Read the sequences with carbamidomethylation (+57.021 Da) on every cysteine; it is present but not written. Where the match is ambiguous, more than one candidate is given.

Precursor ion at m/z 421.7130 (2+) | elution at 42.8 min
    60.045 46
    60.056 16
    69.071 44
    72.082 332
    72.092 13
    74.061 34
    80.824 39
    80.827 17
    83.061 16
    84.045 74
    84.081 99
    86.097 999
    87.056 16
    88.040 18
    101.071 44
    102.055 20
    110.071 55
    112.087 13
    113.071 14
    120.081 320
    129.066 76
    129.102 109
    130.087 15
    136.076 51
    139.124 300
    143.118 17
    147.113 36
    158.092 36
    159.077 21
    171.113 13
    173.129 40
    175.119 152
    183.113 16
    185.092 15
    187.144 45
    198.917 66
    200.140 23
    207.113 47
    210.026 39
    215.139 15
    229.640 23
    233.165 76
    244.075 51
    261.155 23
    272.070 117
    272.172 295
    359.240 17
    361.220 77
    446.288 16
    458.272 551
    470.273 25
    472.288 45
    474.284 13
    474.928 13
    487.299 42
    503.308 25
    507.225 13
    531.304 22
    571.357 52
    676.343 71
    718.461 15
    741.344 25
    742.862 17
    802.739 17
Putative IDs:
1) (-17.03)-QCIPSVR, 0.98
Formula: C35H59N11O11S | Calculated mass: 841.4116 Da | Error: -0.2 ppm | Intensity explained: 52% | Neutral mass: 841.411 Da
Fragment ions: 60.05 -> immonium S | 72.08 -> immonium V | 84.05 -> a_1 | 86.10 -> immonium L/I | 101.07 -> immonium Q | 112.09 -> immonium R-NH3 | 158.09 -> y_1-NH3 | 175.12 -> y_1 | 185.09 -> int PS | 229.64 -> y_4++ | 244.08 -> a_2 | 272.07 -> b_2 | 361.22 -> y_3 | 458.27 -> y_4 | 571.36 -> y_5

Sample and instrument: The sample originates from Schistosoma mansoni. Sample details: material: esophageal fragment; time: adult, 45 days after mouse infection. Proteolysis: trypsin.